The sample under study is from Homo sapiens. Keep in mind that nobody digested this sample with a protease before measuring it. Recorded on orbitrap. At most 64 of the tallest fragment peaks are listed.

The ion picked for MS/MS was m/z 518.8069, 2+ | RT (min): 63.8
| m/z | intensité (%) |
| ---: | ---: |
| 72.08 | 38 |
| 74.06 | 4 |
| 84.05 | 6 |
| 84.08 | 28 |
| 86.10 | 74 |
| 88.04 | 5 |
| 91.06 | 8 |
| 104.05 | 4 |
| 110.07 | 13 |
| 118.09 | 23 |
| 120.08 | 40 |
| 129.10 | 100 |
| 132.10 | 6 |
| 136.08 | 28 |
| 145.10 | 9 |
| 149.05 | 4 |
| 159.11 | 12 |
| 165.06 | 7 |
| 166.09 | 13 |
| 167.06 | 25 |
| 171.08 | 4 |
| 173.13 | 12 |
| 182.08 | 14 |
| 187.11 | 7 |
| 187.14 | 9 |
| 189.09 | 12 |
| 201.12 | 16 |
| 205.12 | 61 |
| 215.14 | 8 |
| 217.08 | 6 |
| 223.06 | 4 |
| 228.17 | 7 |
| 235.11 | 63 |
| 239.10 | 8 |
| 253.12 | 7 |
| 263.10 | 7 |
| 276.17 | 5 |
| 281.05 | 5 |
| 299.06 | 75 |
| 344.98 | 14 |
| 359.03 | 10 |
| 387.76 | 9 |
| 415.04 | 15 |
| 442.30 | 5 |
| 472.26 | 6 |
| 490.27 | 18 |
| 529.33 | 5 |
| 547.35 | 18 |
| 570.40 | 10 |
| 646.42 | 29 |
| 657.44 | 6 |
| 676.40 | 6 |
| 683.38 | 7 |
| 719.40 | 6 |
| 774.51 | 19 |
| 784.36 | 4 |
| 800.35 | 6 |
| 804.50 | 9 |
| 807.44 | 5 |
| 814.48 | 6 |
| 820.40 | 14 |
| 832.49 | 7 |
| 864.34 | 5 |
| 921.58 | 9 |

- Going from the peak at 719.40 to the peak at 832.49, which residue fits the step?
  Difference 113.09, in line with leucine or isoleucine (L/I) (residue mass 113.08).

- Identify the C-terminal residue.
  The residue is valine (V).

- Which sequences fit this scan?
  1. DFKVKTISV (secure)

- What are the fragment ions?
  72.08 immonium V; 74.06 immonium T; 84.08 immonium K-NH3; 86.10 immonium L/I; 88.04 a1; 118.09 y1; 120.08 immonium F; 173.13 internal IS-CO; 187.11 y2-H2O; 187.14 internal TI-CO; 201.12 internal IS; 205.12 y2; 215.14 internal TI; 228.17 internal KV; 235.11 a2; 263.10 b2; 276.17 internal FK; 387.76 y7^2+; 442.30 internal VKTI; 472.26 b4-H2O; 490.27 b4; 529.33 y5-H2O; 547.35 y5; 646.42 y6; 719.40 b6; 774.51 y7; 804.50 a7; 814.48 b7-H2O; 832.49 b7; 921.58 y8

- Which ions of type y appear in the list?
  y1, y2, y5, y6, y7 and y8.

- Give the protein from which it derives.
  Ras-related protein Rab-18 (RAB18, Q9NP72), residues 44 to 52.

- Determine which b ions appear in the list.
  b2, b4, b6 and b7.